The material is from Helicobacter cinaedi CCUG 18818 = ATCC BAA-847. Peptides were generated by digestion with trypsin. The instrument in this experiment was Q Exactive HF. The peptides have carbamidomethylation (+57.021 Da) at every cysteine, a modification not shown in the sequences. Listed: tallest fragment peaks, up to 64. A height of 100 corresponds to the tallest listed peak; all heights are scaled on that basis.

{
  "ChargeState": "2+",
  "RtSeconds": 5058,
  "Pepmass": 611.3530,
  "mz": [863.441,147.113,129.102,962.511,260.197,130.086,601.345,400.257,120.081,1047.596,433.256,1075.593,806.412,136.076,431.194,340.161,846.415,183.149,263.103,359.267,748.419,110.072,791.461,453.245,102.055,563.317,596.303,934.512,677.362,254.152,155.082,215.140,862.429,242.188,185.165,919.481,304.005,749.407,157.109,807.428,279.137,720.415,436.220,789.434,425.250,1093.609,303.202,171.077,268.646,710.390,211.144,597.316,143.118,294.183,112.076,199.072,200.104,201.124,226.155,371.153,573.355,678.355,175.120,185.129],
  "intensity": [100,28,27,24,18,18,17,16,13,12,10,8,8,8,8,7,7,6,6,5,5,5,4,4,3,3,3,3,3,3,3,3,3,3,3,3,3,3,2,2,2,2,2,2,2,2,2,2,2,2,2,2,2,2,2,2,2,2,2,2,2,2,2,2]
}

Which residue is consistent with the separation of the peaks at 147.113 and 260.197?
The residue mass of leucine or isoleucine (L/I) is 113.084, which matches the gap of 113.084.

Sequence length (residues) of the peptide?
A total of 10 residues.

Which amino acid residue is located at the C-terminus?
It is lysine (K).

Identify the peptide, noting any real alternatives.
RIYPAFDVLK [confident]

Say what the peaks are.
b7 at 863.441, y1 at 147.113, y1-H2O at 129.102, b8 at 962.511, y2 at 260.197, y1-NH3 at 130.086, b5 at 601.345, F immonium at 120.081, y9-H2O at 1047.596, b3 at 433.256, b9 at 1075.593, Y immonium at 136.076, int PAFD at 431.194, b7-NH3 at 846.415, int FD at 263.103, y3 at 359.267, b6 at 748.419, y8-H2O at 934.512, y2-H2O at 242.188, a6 at 720.415, a5 at 573.355